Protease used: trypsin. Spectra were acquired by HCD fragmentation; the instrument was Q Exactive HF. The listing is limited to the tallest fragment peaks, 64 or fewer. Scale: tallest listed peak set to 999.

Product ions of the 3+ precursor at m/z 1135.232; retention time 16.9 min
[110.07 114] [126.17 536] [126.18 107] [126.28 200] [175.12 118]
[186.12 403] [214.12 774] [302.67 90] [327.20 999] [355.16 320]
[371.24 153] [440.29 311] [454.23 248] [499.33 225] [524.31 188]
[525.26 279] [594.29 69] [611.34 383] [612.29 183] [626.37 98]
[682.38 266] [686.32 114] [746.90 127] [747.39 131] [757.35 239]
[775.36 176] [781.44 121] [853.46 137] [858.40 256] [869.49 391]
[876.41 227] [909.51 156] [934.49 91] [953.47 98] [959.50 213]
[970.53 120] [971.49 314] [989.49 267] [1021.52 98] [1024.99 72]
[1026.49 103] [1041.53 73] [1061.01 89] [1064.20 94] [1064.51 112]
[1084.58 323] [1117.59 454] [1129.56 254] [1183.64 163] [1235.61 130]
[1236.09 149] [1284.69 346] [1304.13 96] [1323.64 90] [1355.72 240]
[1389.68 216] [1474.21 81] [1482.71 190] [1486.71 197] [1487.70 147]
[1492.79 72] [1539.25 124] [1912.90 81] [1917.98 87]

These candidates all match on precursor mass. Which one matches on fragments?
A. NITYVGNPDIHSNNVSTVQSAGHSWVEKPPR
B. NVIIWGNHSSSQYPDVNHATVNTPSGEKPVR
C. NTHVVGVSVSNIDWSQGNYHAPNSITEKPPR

Selected: B, NVIIWGNHSSSQYPDVNHATVNTPSGEKPVR. Counting the matched b and y ions gives 3 for A, 29 for B and 4 for C.

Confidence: 99%
Fragment ions:
ion	m/z
y1	175.12
y3	371.24
y3²⁺	186.12
y4	499.33
y8	869.49
y9	970.53
y10	1084.58
y11	1183.64
y12	1284.69
y13	1355.72
y14	1492.79
y14²⁺	746.90
y16²⁺	853.46
y18	1917.98
y18²⁺	959.50
y23²⁺	1235.61
y24²⁺	1304.13
y26²⁺	1389.68
y27²⁺	1482.71
y28²⁺	1539.25
y29³⁺	1064.20
b2	214.12
b3	327.20
b4	440.29
b5	626.37
b8	934.49
b9	1021.52
b12	1323.64
b13	1486.71
b18²⁺	1024.99
y27-NH3²⁺	1474.21
precursor-NH3³⁺	1129.56
imm. H	110.07